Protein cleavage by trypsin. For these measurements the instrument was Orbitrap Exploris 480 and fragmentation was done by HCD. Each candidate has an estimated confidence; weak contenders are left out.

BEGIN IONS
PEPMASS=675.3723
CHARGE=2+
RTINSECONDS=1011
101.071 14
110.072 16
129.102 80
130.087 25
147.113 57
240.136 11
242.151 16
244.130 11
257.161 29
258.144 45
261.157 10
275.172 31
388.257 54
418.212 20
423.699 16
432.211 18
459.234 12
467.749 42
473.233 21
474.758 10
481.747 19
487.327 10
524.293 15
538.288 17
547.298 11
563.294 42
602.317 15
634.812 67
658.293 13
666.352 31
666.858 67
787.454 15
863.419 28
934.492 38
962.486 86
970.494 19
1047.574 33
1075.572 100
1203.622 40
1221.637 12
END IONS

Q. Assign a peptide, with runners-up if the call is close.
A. RKYDNWVLQK [99%]

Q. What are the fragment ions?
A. b(8) (1075.57) | b(7) (962.49) | y(1)-H2O (129.10) | p-NH3++ (666.86) | y(1) (147.11) | y(3) (388.26) | y(2)-NH3 (258.14) | b(4) (563.29) | b(9) (1203.62) | a(7) (934.49) | a(8) (1047.57) | y(2) (275.17) | y(2)-H2O (257.16) | b(6) (863.42) | y(1)-NH3 (130.09) | b(7)-NH3++ (473.23) | b(7)++ (481.75) | b(6)++ (432.21) | b(8)++ (538.29) | internal LQ (242.15) | b(6)-NH3++ (423.70) | y(6) (787.45) | b(9)++ (602.32) | Imm-Q (101.07) | y(4) (487.33)

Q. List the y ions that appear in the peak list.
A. y1, y2, y3, y4 and y6.

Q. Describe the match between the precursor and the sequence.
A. The theoretical value, m/z 675.3699, yields a relative error of +3.6 ppm.

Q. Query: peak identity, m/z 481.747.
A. The ion observed at m/z 481.747 is b(7)++. It represents the first 7 residues (RKYDNWV), charge 2+.